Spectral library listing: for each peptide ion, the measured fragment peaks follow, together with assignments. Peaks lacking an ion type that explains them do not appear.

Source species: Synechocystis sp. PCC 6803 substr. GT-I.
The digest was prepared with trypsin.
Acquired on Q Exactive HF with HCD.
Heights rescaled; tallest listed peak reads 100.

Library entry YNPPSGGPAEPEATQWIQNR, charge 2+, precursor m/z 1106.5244
967.972 100 (y18 2+) | 1242.623 22 (y10) | 1837.885 7 (y17) | 278.113 6 (b2) | 959.465 5 (y18-NH3 2+)
1539.754 5 (y13) | 958.967 4 (y18-H2O 2+) | 919.444 4 (y17 2+) | 417.220 3 (y3) | 1371.666 3 (y11)
282.145 3 (internal PPS) | 1596.778 3 (y14) | 396.188 3 (internal NPPS) | 1653.801 3 (y15) | 970.425 3 (b10)
1016.528 3 (y8) | 716.384 2 (y5) | 1740.830 2 (y16) | 530.305 2 (y4) | 945.489 2 (y7)
844.441 1 (y6) | 175.119 1 (y1) | 289.162 1 (y2) | 339.166 1 (internal PPSG) | 1934.936 1 (y18)
656.267 1 (b7-NH3) | 673.294 1 (b7)
Est. probability: 99%

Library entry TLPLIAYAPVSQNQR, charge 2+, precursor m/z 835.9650
828.433 100 (y7) | 1133.570 73 (y10) | 1062.533 62 (y9) | 899.470 57 (y8) | 211.144 50 (internal LP)
324.228 29 (internal LPL) | 1246.656 25 (y11) | 183.149 25 (internal LP-CO) | 395.265 18 (internal PLIA) | 425.276 12 (b4)
187.144 11 (a2) | 312.192 11 (b3) | 629.366 10 (internal PLIAYA) | 215.140 10 (b2) | 591.387 9 (b6-H2O)
558.330 8 (internal PLIAY) | 1456.791 7 (y13) | 632.312 7 (y5) | 728.900 7 (y13 2+) | 175.119 7 (y1)
520.351 7 (b5-H2O) | 407.266 6 (b4-H2O) | 136.076 6 (Y immonium) | 185.129 5 (internal IA) | 157.134 5 (internal IA-CO)
1359.740 5 (y12) | 199.180 5 (internal LI-CO) | 538.360 4 (b5) | 303.179 4 (y2) | 227.175 4 (internal LI)
811.409 3 (y7-NH3) | 397.282 3 (a4) | 298.212 3 (internal LIA) | 197.129 3 (b2-H2O) | 609.396 3 (b6)
825.486 3 (b8-H2O)
Est. probability: 99%

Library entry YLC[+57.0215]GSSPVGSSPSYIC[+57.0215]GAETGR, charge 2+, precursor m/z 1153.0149
1637.760 100 (y16) | 1441.638 86 (y14) | 1210.552 81 (y11) | 1297.585 40 (y12) | 750.320 37 (y7)
819.385 24 (y16 2+) | 863.403 22 (y8) | 1724.792 22 (y17) | 1384.617 18 (y13) | 1868.847 18 (y19)
590.289 16 (y6) | 437.185 13 (b3) | 462.231 12 (y4) | 333.188 12 (y3) | 1540.708 11 (y15)
650.260 10 (b6-H2O) | 249.160 10 (a2) | 1026.468 9 (y9) | 305.091 8 (internal C[+57.0215]GS) | 287.081 8 (internal C[+57.0215]GS-H2O)
1811.828 8 (y18) | 668.271 7 (b6) | 277.155 7 (b2) | 232.140 7 (y2) | 846.382 7 (b8-H2O)
862.899 6 (y17 2+) | 1014.941 6 (y20 2+) | 218.060 5 (internal C[+57.0215]G) | 640.277 5 (a6) | 581.239 5 (b5)
990.435 5 (b10-H2O) | 392.123 5 (internal C[+57.0215]GSS) | 1113.499 5 (y10) | 1424.620 5 (b14-H2O) | 1619.754 5 (y16-H2O)
494.208 4 (b4) | 563.228 4 (b5-H2O) | 1423.629 4 (y14-H2O) | 1095.481 4 (b11) | 1077.468 4 (b11-H2O)
428.214 4 (internal PVGSS) | 2028.883 4 (y20) | 810.379 4 (y16-H2O 2+) | 733.295 3 (y7-NH3) | 175.119 3 (y1)
553.245 3 (a5) | 533.268 3 (y5) | 341.182 3 (internal SPVG) | 1008.438 3 (b10)
Est. probability: 99%